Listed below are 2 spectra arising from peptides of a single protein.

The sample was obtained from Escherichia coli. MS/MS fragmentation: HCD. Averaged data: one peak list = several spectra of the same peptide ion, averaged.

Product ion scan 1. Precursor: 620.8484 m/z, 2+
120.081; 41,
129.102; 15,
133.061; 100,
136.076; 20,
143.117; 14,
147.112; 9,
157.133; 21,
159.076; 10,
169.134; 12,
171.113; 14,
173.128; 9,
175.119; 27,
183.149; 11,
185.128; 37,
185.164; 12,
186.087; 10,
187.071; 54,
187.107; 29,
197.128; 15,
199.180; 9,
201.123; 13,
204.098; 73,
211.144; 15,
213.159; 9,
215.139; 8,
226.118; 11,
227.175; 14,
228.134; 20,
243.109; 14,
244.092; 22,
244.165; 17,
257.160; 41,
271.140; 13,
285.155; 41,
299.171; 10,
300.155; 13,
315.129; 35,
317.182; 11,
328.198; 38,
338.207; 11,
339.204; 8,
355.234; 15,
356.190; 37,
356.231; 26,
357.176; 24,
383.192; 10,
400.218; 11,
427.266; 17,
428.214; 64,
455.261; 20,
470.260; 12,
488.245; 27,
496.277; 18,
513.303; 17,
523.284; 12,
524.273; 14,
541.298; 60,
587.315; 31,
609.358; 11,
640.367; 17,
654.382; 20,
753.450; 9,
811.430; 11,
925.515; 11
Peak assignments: 133.06 = y1, 204.10 = y2, 317.18 = y3, 488.25 = y6, 587.32 = y7, 185.13 = b2, 300.16 = b3, 428.21 = b4, 541.30 = b5, 654.38 = b6, 753.45 = b7, 186.09 = y2-H2O, 187.07 = y2-NH3, 299.17 = y3-H2O, 356.19 = y4-H2O, 357.18 = y4-NH3, 523.28 = b5-H2O, 524.27 = b5-NH3, 157.13 = a2, 400.22 = a4, 513.30 = a5, 143.12 = internal-GI-CO, 171.11 = internal-GI, 185.16 = internal-IV-CO, 199.18 = internal-LI-CO, 213.16 = internal-IV, 227.18 = internal-LI, 228.13 = internal-GGI, 244.09 = internal-DQ, 271.14 = internal-VGGG, 285.16 = internal-GGGI, 315.13 = internal-ADQ, 355.23 = internal-QLI, 470.26 = internal-DQLI
Candidate sequences: {"IADQLIVGGGIAN": "99%"}

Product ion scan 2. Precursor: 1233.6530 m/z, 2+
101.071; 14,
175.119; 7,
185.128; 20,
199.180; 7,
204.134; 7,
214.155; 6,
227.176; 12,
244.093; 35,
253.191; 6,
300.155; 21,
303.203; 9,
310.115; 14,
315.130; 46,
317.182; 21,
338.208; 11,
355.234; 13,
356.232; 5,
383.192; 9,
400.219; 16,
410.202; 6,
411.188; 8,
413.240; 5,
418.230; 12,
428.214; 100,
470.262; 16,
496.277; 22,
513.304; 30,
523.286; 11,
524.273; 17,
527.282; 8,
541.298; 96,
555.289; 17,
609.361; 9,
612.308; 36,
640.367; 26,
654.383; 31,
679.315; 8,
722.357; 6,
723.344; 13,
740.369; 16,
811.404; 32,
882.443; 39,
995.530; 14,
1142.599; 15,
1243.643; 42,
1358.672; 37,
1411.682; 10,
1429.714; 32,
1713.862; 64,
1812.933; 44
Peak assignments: 204.13 = y2, 303.20 = y3, 418.23 = y4, 555.29 = y5, 612.31 = y6, 740.37 = y7, 811.40 = y8, 882.44 = y9, 995.53 = y10, 1142.60 = y11, 1243.64 = y12, 1358.67 = y13, 1429.71 = y14, 1713.86 = y18, 1812.93 = y19, 185.13 = b2, 300.16 = b3, 428.21 = b4, 541.30 = b5, 654.38 = b6, 400.22 = y4-H2O, 722.36 = y7-H2O, 723.34 = y7-NH3, 410.20 = b4-H2O, 411.19 = b4-NH3, 523.29 = b5-H2O, 524.27 = b5-NH3, 513.30 = a5, 199.18 = internal-LI-CO, 227.18 = internal-LI, 244.09 = internal-DQ, 310.12 = internal-GHD, 315.13 = internal-ADQ, 355.23 = internal-QLI, 470.26 = internal-DQLI, 101.07 = Q immonium, 356.23 = internal-QLI isotope
Candidate sequences: {"IADQLIVGGGIAN[+0.9840]TFIAAQGHDVGK": "99%"}

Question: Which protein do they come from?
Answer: Phosphoglycerate kinase (pgk, P0A799).

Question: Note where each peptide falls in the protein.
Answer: IADQLIVGGGIAN (207-219), IADQLIVGGGIANTFIAAQGHDVGK (207-231).

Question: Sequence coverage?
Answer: Coverage by residue: 25 of 387 (6%).